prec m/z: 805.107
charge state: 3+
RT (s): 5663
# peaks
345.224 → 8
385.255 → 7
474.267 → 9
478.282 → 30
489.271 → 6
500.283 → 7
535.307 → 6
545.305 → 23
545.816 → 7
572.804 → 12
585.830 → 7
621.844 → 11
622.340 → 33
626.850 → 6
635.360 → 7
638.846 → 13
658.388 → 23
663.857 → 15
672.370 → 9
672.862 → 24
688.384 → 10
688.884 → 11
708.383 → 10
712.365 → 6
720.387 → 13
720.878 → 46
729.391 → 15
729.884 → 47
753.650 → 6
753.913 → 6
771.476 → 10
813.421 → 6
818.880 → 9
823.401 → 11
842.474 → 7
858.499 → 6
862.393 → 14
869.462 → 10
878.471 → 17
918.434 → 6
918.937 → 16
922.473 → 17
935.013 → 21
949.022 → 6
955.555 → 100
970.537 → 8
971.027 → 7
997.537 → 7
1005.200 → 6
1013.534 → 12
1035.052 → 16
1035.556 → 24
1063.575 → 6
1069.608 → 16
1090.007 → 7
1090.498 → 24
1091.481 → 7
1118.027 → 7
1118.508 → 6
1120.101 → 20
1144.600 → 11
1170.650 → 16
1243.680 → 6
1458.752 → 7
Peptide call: RVQ(deam)LVGDDLFVTNPSILAEGIR
P(correct): 85%
Theoretical neutral mass: 2412.3013 Da
Explained intensity: 67%
Backbone bonds with an ion: 13 of 21
Precursor neutral mass: 2412.299 Da
Order taken from the database: R1-L9
Assignments: {"345.224": "y_3", "474.267": "y_4", "478.282": "y_9²⁺", "535.307": "y_10²⁺", "545.305": "y_5", "572.804": "b_10²⁺", "585.830": "y_11²⁺", "622.340": "b_11²⁺", "626.850": "y_12-NH3²⁺", "635.360": "y_12²⁺", "658.388": "y_6", "663.857": "b_12-H2O²⁺", "672.862": "b_12²⁺", "720.878": "b_13-H2O²⁺", "729.884": "b_13²⁺", "771.476": "y_7", "813.421": "b_15-NH3²⁺", "858.499": "y_8", "869.462": "b_16-H2O²⁺", "878.471": "b_16²⁺", "935.013": "b_17²⁺", "955.555": "y_9", "970.537": "b_18²⁺", "997.537": "b_9", "1035.052": "b_19²⁺", "1035.556": "b_19²⁺ 13C", "1063.575": "b_20²⁺", "1069.608": "y_10", "1120.101": "b_21²⁺", "1144.600": "b_10", "1170.650": "y_11", "1243.680": "b_11", "1458.752": "b_13"}

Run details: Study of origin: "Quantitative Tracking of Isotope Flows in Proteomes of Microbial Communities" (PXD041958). Chemoautotrophic acid mine drainage biofilms grown in laboratory bioreactors with (15NH4)2SO4 as nitrogen source; whole-cell protein extract digested and analysed by LC-MS/MS on an LTQ Orbitrap Velos with Orbitrap MS2. Conditions of this sample: organism: acid mine drainage microbial community; material: biofilm; time: time point 0; setting: laboratory bioreactor, 40 °C, aerobic. Proteins were proteolysed with trypsin. Acquisition details: instrument LTQ Orbitrap Velos, fragmentation CID.